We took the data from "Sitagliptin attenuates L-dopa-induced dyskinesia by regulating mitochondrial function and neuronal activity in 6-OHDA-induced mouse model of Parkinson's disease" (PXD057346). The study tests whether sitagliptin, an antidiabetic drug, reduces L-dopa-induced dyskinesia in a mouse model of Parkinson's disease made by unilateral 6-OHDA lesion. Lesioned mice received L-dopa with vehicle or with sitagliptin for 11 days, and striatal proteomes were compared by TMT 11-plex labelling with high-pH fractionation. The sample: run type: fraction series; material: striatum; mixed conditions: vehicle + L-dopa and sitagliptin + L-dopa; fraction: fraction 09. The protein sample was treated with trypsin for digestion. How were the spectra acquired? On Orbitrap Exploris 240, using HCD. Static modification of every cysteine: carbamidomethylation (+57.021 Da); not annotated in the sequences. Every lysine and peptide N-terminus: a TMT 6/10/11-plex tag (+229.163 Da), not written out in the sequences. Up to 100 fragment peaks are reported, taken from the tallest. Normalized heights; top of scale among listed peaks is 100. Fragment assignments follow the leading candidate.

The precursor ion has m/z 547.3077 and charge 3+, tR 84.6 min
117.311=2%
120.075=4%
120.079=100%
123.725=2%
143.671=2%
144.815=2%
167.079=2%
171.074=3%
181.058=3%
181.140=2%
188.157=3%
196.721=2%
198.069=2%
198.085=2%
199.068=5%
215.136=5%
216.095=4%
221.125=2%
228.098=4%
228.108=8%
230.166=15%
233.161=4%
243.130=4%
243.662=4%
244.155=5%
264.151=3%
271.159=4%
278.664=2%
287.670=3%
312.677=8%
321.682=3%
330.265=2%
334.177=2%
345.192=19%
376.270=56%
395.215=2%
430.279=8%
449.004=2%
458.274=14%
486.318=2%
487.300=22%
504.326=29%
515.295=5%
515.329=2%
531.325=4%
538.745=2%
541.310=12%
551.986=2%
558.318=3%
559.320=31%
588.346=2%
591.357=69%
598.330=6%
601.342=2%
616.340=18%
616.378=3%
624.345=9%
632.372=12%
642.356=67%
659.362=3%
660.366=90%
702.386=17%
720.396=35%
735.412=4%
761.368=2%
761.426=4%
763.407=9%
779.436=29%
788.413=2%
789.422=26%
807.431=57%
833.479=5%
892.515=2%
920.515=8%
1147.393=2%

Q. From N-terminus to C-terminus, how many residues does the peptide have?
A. Residue count: 10.

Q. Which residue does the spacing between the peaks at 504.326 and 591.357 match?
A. The observed gap, 87.031, agrees with the residue mass of serine (S), 87.032.

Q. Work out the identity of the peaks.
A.
376.270: y1 +K
504.326: y2 +Q
591.357: y3 +S
720.396: y4 +E
833.479: y5 +L
345.192: b1 +D
458.274: b2 +L
559.320: b3 +T
660.366: b4 +T
807.431: b5 +F
920.515: b6 +L
486.318: y2-H2O
487.300: y2-NH3
244.155: y2-NH3^2
287.670: y3-NH3^2
702.386: y4-H2O
642.356: b4-H2O
789.422: b5-H2O
430.279: a2
531.325: a3
632.372: a4
779.436: a5
892.515: a6
198.085: int SQ-H2O
215.136: int LT
216.095: int SQ
243.130: int LE
120.079: Imm-F
230.166: intact tag

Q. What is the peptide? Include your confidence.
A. DLTTFLESQK (confident, 99%)

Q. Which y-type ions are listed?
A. y1, y2, y3, y4 and y5.

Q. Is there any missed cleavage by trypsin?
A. Count: 0.

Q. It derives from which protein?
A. Serine/threonine-protein kinase TAO3 (Taok3, Q8BYC6), residues 544 to 553.